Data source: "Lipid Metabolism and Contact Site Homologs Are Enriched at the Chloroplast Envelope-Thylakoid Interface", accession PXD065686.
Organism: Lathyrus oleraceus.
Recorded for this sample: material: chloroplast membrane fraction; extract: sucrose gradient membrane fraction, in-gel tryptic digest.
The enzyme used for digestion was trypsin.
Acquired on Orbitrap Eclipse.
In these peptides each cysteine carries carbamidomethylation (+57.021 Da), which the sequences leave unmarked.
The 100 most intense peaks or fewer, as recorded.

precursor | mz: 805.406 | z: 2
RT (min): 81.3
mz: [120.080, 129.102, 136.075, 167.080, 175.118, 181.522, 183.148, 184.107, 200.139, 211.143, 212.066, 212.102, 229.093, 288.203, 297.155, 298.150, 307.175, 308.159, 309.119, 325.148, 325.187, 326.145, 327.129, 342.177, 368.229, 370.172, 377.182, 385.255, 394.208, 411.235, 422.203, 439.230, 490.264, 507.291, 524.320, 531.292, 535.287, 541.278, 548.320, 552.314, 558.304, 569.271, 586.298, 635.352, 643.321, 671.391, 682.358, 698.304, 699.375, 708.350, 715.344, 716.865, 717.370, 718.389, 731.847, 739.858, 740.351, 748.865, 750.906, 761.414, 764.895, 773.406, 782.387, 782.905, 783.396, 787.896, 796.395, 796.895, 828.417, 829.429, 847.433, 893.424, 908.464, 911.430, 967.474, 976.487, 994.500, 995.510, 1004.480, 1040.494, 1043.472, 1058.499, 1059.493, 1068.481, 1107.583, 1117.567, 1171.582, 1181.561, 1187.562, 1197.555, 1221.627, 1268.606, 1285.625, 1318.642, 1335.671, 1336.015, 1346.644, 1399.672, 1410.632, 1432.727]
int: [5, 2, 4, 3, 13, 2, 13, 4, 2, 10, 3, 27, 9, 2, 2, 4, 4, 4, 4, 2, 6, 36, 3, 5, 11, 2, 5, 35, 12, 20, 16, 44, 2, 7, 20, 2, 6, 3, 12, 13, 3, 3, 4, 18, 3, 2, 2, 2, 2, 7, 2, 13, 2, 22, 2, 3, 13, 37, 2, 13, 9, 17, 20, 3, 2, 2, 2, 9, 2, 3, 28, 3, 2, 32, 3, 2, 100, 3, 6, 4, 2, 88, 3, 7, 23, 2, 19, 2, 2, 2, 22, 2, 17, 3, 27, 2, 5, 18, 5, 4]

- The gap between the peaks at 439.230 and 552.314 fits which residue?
  They sit 113.084 apart, and that matches leucine or isoleucine (L/I) (residue mass 113.084).

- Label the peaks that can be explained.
  175.118 = y_1; 288.203 = y_2; 385.255 = y_3; 548.320 = y_4; 635.352 = y_5; 782.387 = y_6; 911.430 = y_7; 1058.499 = y_8; 1171.582 = y_9; 586.298 = y_9++; 1285.625 = y_10; 643.321 = y_10++; 1399.672 = y_11; 748.865 = y_12++; 211.143 = b_2; 325.187 = b_3; 439.230 = b_4; 552.314 = b_5; 368.229 = y_3-NH3; 531.292 = y_4-NH3; 718.389 = y_6-CH4SO; 847.433 = y_7-CH4SO; 893.424 = y_7-H2O; 994.500 = y_8-CH4SO; 1040.494 = y_8-H2O; 1107.583 = y_9-CH4SO; 1221.627 = y_10-CH4SO; 1268.606 = y_10-NH3; 1335.671 = y_11-CH4SO; 1432.727 = y_12-CH4SO; 716.865 = y_12-CH4SO++; 739.858 = y_12-H2O++; 740.351 = y_12-NH3++; 307.175 = b_3-H2O; 308.159 = b_3-NH3; 422.203 = b_4-NH3; 535.287 = b_5-NH3; 682.358 = b_6-NH3; 183.148 = a_2; 411.235 = a_4; 524.320 = a_5; 773.406 = prec-CH4SO++; 796.395 = prec-H2O++; 796.895 = prec-NH3++; 184.107 = internal PN-CO; 212.102 = internal PN; 229.093 = internal NN; 326.145 = internal PNN; 342.177 = internal NNI; 715.344 = internal PNNIFE; 120.080 = imm. F; 136.075 = imm. Y; 717.370 = y_12-CH4SO++ isotope; 783.396 = y_6 isotope; 995.510 = y_8-CH4SO isotope; 1059.493 = y_8 isotope

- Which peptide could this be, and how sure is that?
  LPNNIFEM(+15.99)SYPLR - firm, 99%

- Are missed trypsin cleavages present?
  No missed cleavages.

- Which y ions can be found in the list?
  y1, y2, y3, y4, y5, y6, y7, y8, y9, y10, y11 and y12.

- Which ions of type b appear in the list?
  b2, b3, b4 and b5.